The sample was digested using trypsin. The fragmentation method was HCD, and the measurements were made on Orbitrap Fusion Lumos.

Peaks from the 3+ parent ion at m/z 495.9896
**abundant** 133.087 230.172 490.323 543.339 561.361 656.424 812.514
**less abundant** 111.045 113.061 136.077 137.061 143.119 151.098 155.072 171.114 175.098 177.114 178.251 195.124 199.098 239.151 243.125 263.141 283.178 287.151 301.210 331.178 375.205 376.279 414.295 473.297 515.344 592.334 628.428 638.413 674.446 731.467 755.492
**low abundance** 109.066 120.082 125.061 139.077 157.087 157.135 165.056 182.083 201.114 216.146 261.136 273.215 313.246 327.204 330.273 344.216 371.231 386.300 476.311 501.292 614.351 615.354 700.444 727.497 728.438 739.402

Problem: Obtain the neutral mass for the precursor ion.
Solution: 1484.947 Da; that is (m/z − 1.00728) times 3.

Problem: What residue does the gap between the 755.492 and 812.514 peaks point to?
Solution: The separation is 57.022, consistent with glycine (G) at residue mass 57.021.

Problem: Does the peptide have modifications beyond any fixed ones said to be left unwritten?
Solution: Yes. Mods: a TMT 6/10/11-plex tag on the N-terminus and a TMT 6/10/11-plex tag on K10.

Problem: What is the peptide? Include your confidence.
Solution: (tmt)-ALELVGLANK(tmt) 99%

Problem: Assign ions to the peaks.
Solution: 143.119 (internal-GL-28); 171.114 (internal-GL); 230.172 (whole tag); 273.215 (a1); 301.210 (b1); 376.279 (y1); 386.300 (a2); 414.295 (b2); 473.297 (y2-17); 490.323 (y2); 515.344 (a3); 543.339 (b3); 561.361 (y3); 628.428 (a4); 638.413 (b4-18); 656.424 (b4); 674.446 (y4); 727.497 (a5); 731.467 (y5); 755.492 (b5); 812.514 (b6)